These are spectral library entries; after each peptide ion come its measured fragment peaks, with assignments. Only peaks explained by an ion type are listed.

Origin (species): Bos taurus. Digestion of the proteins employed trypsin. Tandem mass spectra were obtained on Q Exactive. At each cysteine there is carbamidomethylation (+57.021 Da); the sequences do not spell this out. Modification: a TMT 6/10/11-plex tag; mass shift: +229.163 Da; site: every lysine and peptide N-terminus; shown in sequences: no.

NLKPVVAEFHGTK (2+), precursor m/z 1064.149
110.072 (4) <H immonium>
230.170 (100) <intact tag>
344.213 (13) <b1>
376.275 (13) <y1>
429.302 (6) <a2>
457.297 (8) <b2>
477.323 (7) <y2>
534.344 (22) <y3>
655.422 (4) <b8(2+)>
671.403 (11) <y4>
728.953 (3) <b9(2+)>
786.559 (10) <a3>
814.555 (33) <b3>
818.470 (10) <y5>
947.515 (3) <y6>
1010.668 (5) <b5>
1018.553 (7) <y7>
1055.143 (6) <parent-18(2+)>
1109.747 (6) <b6>
1180.779 (3) <b7>
1309.824 (6) <b8>
1313.741 (23) <y10>
Posterior probability: 99%

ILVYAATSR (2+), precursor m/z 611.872
112.087 (7) <R-17 immonium>
136.076 (25) <Y immonium>
158.093 (15) <y1-17>
175.119 (32) <y1>
230.170 (100) <intact tag>
245.125 (11) <y2-17>
262.150 (4) <y2>
315.259 (23) <a1>
334.176 (2) <internal VYA>
343.254 (33) <b1>
346.172 (7) <y3-17>
456.339 (28) <b2>
602.865 (6) <parent-18(2+)>
767.403 (11) <y7>
789.508 (14) <b5>
860.547 (9) <b6>
880.487 (25) <y8>
Posterior probability: 90%
Lower-ranked matches: LLLTYGASR - 5%